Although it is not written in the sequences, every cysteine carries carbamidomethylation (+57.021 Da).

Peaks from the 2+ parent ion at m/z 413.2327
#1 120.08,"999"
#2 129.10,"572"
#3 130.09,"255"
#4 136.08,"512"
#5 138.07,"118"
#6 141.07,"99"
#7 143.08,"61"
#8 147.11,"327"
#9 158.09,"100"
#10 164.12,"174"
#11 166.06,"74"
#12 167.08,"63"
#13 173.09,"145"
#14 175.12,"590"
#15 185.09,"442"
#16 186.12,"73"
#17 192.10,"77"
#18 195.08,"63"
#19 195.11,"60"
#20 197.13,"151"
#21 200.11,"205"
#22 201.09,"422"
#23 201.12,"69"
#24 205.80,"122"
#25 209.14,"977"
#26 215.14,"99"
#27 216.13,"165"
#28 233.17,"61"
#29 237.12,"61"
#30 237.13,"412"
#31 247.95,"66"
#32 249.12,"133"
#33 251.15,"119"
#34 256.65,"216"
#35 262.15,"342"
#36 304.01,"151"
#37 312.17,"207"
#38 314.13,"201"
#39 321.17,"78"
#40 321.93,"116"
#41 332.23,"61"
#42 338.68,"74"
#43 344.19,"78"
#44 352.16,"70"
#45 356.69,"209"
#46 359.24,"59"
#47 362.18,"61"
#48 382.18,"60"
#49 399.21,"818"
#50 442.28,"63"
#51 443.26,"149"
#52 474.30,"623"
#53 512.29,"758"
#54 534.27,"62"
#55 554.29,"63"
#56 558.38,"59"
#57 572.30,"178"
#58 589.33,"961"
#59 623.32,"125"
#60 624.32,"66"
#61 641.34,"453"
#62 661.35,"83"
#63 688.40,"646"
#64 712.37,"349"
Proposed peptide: HVDISVR
Confidence: 0.95
Modifications: none; Formula: C35H60N12O11; Theoretical neutral mass: 824.4505 Da; Precursor mass error: +0.5 ppm; Intensity explained: 31%; Backbone bonds with an ion: 4 of 6; Species: Homo sapiens; Neutral mass: 824.451 Da; Order not shown by the fragments: I4-V6
Explained peaks:
- a2+, 209.14
- y5+, 589.33
- y6+, 688.40
- y4+, 474.30
- y1+, 175.12
- b2+, 237.13
- y5-NH3+, 572.30
- y1-NH3+, 158.09
- y3-NH3+, 344.19
- b3+, 352.16
- b5-H2O+, 534.27

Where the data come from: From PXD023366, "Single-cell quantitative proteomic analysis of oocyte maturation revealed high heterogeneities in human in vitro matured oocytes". Source species: Homo sapiens. Recorded for this sample: material: oocyte (single cell); time: metaphase II; treatment: in vivo maturation. Digest: trypsin. Measured on Q Exactive HF (HCD).